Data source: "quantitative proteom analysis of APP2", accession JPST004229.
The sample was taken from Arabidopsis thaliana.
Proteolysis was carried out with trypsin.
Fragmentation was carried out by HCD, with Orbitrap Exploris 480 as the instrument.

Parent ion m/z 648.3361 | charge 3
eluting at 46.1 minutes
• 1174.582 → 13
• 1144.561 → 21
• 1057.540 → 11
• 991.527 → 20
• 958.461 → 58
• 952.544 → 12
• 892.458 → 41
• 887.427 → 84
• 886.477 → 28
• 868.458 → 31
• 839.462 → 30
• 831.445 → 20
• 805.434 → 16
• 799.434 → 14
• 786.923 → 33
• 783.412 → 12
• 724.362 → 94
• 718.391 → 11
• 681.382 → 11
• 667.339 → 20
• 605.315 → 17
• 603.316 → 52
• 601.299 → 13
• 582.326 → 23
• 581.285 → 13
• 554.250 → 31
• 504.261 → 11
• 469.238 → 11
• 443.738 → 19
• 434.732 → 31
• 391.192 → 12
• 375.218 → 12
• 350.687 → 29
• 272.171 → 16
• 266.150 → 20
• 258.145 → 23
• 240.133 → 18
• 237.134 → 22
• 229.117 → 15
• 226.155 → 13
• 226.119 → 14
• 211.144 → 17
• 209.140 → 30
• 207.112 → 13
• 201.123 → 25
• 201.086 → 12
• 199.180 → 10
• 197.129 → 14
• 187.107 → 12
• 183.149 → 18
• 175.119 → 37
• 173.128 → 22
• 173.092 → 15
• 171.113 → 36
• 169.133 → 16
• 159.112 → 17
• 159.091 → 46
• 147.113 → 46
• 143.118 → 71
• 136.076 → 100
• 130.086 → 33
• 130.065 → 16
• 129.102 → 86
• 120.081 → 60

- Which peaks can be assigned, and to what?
  175.119 is y1, 391.192 is y3, 554.250 is y4, 667.339 is y5, 724.362 is y6, 887.427 is y7, 958.461 is y8, 1057.540 is y9, 1144.561 is y10, 603.316 is b5, 350.687 is b6++, 799.434 is b7, 886.477 is b8, 443.738 is b8++, 868.458 is b8-H2O, 434.732 is b8-H2O++, 240.133 is int(SVA-H2O), 258.145 is int(SVA), 136.076 is immonium Y

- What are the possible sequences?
  M(+15.99)KVEVPVSVAYGLYSER
Estimated confidence: very strong

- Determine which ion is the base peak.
  The peak at m/z 136.076 is immonium Y: the immonium ion of tyrosine.

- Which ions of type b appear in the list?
  b5, b6, b7 and b8.

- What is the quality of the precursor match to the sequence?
  Taking 648.3363 as the calculated m/z, the error equals -0.3 ppm.

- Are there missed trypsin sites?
  Yes: after K2 (1 in all).